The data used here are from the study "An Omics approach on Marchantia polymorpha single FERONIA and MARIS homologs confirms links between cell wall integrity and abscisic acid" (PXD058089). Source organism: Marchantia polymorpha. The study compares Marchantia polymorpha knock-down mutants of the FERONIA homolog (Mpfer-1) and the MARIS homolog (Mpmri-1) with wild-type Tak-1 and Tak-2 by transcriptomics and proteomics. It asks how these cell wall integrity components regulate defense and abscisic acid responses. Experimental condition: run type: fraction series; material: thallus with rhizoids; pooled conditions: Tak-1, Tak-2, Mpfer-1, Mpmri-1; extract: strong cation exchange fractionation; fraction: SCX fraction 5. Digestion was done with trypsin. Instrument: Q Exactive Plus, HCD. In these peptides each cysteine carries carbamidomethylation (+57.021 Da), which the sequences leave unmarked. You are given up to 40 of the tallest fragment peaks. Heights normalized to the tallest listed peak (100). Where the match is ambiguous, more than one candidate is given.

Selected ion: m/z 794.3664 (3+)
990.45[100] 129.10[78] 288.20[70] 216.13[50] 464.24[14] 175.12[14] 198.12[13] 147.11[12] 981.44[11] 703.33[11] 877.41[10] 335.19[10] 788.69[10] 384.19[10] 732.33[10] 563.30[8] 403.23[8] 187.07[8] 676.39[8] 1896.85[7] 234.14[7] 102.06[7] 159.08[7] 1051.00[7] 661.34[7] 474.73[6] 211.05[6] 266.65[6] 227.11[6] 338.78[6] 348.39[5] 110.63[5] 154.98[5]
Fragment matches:
  147.11 y1 +K
  234.14 y2 +S
  335.19 y3 +T
  464.24 y4 +E
  563.30 y5 +V
  676.39 y6 +L
  661.34 y12^2
  877.41 y16^2
  990.45 y18^2 +PE
  703.33 y19^3 +K
  187.07 b2 +GE
  129.10 y1-18
  216.13 y2-18
  981.44 y18-18^2
  384.19 b4-18
  159.08 a2
  788.69 parent-17^3
  102.06 imm. E
Top hit: GESKPESSEEGDESEKLVETSK
ID confidence: 0.90
Alternative assignments: -
Modifications: none; Formula: C96H157N25O45; Theoretical neutral mass: 2380.0765 Da; Share of listed intensity explained: 68%; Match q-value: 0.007; Species: Marchantia polymorpha; Residues the ladder does not order: G1-E2, P5-E6, S7-E10, G11-K16